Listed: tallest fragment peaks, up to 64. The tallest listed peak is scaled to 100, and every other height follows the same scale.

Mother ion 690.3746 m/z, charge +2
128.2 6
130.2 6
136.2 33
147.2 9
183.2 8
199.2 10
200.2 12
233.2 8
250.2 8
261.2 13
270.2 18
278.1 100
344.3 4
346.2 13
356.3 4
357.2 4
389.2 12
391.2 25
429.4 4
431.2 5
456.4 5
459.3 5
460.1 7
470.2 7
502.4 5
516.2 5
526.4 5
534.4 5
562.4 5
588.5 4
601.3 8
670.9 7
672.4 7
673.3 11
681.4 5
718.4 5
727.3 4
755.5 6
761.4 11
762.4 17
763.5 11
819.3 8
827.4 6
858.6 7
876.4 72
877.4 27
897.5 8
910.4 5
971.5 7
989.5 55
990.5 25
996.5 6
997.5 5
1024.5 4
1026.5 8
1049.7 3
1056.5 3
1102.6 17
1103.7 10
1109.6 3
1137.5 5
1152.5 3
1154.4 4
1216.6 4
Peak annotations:
147.2  y1 +K
389.2  y3 +LE
502.4  y4 +I
718.4  y6 +DT
876.4  y8 +GT
989.5  y9 +L
1102.6  y10 +I
278.1  b2 +YN
391.2  b3 +I
971.5  y9-18
261.2  b2-17
250.2  a2
681.4  parent-18^2+
877.4  y8 13C
990.5  y9 13C
1103.7  y10 13C
ID: YNILGTDTILEK
ID confidence: 99%
Modifications: none | Molecular formula: C62H102N14O21 | Explained intensity: 53% | Bond coverage: 7 of 11 | Protein match: Heterogeneous nuclear ribonucleoprotein U isoform X1 (hnrnpua, E7F3J2) | Protein's organism: Danio rerio | Order not shown by the fragments: Y1-N2, G5-T6, D7-T8, L10-E11

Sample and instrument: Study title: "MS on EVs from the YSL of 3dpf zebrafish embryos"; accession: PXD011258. Taxonomy: Danio rerio. Recorded for this sample: material: extracellular vesicles. Cleavage enzyme: trypsin. Acquisition details: instrument LTQ Orbitrap, fragmentation HCD. Low-resolution MS/MS; allow 0.5 m/z on fragment masses.